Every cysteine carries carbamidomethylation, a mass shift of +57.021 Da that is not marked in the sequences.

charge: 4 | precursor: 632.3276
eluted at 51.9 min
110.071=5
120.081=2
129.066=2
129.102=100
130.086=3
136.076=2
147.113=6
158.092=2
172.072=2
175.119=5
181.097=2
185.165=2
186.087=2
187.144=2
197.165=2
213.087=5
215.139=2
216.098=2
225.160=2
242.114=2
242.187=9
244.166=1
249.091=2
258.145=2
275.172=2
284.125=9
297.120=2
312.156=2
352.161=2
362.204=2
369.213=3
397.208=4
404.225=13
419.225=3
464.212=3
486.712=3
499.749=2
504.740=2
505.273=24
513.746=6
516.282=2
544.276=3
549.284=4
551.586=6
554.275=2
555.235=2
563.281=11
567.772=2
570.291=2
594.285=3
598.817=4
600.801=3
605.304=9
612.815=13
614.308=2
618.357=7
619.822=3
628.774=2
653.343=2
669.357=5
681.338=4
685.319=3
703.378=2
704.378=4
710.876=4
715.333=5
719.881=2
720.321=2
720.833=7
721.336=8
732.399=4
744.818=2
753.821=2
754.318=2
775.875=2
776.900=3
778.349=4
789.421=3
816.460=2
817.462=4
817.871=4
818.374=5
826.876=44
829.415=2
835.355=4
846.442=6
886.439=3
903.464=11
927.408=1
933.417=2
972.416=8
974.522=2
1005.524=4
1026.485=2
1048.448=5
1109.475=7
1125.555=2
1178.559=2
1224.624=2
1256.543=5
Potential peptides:
- EREGKDPDVVVITNAGGGNLTGTAR (0.99)
Modifications: none
Elemental formula: C104H176N34O39
Matched intensity: 28%
Cleavages seen: 16 of 24
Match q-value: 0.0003
Observed mass: 2525.281 Da
Matched peaks: 175.119: y1 +R | 404.225: y4 +GTA | 505.273: y5 +T | 618.357: y6 +L | 732.399: y7 +N | 789.421: y8 +G | 846.442: y9 +G | 903.464: y10 +G | 715.333: b6 | 927.408: b8 +PD | 464.212: b8(2+) | 1026.485: b9 +V | 513.746: b9(2+) | 1125.555: b10 +V | 563.281: b10(2+) | 1224.624: b11 +V | 612.815: b11(2+) | 669.357: b12(2+) +I | 719.881: b13(2+) +T | 776.900: b14(2+) +N | 158.092: y1-NH3 | 829.415: y9-NH3 | 886.439: y10-NH3 | 504.740: b9-H2O(2+) | 554.275: b10-H2O(2+) | 710.876: b13-H2O(2+) | 172.072: int. GGG | 186.087: int. AGG | 312.156: int. PDV
Probably co-isolated: LKPDALFHHDDWGSQK (3+), giving 147.113: y1 | 242.187: b2 | 275.172: y2 | 362.204: y3 | 419.225: y4 | 605.304: y5 | 835.355: y7 | 972.416: y8 | 1109.475: y9 | 1256.543: y10

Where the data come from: Proteolysis was carried out with trypsin. MS/MS on Orbitrap Exploris 480, fragmentation by HCD.